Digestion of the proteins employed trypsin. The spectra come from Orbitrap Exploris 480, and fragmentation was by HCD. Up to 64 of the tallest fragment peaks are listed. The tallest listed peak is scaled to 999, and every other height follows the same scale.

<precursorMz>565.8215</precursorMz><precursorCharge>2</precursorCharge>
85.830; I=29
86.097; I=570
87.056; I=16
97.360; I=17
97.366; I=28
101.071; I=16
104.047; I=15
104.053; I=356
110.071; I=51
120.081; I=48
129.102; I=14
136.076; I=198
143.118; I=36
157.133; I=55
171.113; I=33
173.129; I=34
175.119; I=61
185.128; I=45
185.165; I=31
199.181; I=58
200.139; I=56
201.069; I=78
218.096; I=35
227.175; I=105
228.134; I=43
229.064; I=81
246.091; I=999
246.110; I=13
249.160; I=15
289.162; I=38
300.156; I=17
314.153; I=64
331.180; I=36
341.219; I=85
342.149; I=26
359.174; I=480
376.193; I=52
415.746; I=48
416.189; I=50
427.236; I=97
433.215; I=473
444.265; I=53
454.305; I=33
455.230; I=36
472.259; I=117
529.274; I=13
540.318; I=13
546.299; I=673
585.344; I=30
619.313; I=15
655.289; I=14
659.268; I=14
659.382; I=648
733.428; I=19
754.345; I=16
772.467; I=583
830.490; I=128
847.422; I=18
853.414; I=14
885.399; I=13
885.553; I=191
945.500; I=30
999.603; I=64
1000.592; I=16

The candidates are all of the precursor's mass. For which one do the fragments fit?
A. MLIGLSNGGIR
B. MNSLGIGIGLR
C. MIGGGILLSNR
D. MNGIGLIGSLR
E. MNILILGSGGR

Best fit: E
Matched ions (b and y): 2 for A, 4 for B, 8 for C, 5 for D and 13 for E.

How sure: near certain
Explained peaks:
m/z 86.10: L/I immonium
m/z 87.06: N immonium
m/z 104.05: M immonium
m/z 143.12: int LG-CO
m/z 171.11: int LG
m/z 175.12: y1
m/z 199.18: int IL-CO
m/z 200.14: int NI-CO
m/z 218.10: a2
m/z 227.18: int IL
m/z 228.13: int NI
m/z 229.06: b2-NH3
m/z 246.09: b2
m/z 289.16: y3
m/z 331.18: a3
m/z 341.22: int NIL
m/z 342.15: b3-NH3
m/z 359.17: b3
m/z 376.19: y4
m/z 416.19: y5-NH3
m/z 433.22: y5
m/z 444.27: a4
m/z 454.31: int NILI
m/z 455.23: b4-NH3
m/z 472.26: b4
m/z 529.27: y6-NH3
m/z 546.30: y6
m/z 585.34: b5
m/z 659.38: y7
m/z 772.47: y8
m/z 885.55: y9
m/z 999.60: y10